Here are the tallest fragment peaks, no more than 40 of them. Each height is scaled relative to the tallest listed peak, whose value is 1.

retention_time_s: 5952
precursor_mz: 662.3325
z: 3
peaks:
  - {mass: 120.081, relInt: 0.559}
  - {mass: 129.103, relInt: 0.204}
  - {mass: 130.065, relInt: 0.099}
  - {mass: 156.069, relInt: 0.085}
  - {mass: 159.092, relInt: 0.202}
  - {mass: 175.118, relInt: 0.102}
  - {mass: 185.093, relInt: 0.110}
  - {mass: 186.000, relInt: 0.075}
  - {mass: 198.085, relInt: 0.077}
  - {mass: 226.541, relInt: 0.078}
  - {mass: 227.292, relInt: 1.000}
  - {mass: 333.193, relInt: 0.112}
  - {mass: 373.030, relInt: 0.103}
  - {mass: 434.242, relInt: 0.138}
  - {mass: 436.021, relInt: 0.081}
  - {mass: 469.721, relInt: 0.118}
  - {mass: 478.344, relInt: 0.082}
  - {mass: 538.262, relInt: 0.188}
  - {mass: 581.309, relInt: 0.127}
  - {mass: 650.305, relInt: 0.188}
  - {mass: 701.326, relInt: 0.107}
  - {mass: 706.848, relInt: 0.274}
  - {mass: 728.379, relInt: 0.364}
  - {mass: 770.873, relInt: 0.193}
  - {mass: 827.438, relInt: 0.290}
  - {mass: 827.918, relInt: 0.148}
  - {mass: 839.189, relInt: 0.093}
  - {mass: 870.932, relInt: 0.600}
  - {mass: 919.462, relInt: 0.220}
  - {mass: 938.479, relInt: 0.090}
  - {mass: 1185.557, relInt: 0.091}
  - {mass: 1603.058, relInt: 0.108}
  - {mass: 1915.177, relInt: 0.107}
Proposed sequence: FPSLQLVFDREDSEFR
Conf.: 99%
PTMs: none | Theoretical neutral mass: 1983.9690 Da | Explained intensity: 38% | Bond coverage: 8 of 15 | Residues the ladder does not order: S3-L4, V7-D9, R10-D12, S13-F15
Fragment ions:
- imm(F), 120.08
- y1, 175.12
- y7^2, 469.72
- y4, 538.26
- y10^2, 650.31
- y11^2, 706.85
- y12^2, 770.87
- y14^2, 870.93
- y15^2, 919.46

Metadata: The biological material was derived from Arabidopsis thaliana. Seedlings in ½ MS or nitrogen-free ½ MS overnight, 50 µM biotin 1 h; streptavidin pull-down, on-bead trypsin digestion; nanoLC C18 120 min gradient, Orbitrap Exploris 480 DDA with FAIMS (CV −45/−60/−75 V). Cleavage enzyme: trypsin. The measurements used Orbitrap Exploris 480 as the mass spectrometer and HCD for fragmentation.